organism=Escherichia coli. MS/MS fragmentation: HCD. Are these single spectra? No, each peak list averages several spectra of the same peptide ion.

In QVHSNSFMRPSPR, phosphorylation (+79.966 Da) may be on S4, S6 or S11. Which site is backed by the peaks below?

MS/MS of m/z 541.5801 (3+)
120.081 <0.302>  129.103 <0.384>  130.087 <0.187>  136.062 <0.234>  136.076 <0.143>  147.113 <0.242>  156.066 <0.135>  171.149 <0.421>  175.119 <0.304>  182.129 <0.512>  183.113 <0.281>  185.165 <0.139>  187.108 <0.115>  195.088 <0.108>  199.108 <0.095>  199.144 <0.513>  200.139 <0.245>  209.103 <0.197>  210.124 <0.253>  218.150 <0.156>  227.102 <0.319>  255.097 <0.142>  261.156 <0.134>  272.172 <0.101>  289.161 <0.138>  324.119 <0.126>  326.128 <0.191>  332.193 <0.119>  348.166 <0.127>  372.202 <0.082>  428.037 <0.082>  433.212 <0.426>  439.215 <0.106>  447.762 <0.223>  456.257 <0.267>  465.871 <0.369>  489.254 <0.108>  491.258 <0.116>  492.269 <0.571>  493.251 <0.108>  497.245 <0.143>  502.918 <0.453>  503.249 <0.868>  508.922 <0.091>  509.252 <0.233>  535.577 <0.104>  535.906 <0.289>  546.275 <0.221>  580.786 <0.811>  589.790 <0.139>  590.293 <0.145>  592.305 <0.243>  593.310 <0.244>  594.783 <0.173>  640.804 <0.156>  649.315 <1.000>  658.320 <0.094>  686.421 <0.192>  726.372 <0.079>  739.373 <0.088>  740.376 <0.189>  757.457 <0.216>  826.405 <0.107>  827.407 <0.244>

Agreement with y8++ at 489.254 and y9++ at 546.275 is found for S4 but not for S6. The ions y4 at 456.257, y8++ at 489.254 and y9++ at 546.275 fit S4 and not S11. Modified at S4: QVHS[Phospho]NSFMRPSPR.

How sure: 0.99
Ions assigned:
y11-H3PO4++: 649.315
y10-H3PO4++: 580.786
y11+++: 465.871
y1: 175.119
imm F: 120.081
precursor-NH3+++: 535.906
y4: 456.257
b2-H2O: 210.124
a2: 200.139
y9++: 546.275
b3-NH3: 348.166
y8++: 489.254
precursor-H2O+++: 535.577
y2: 272.172
precursor-H3PO4+++: 508.922
y6++: 372.202
y6-NH3: 726.372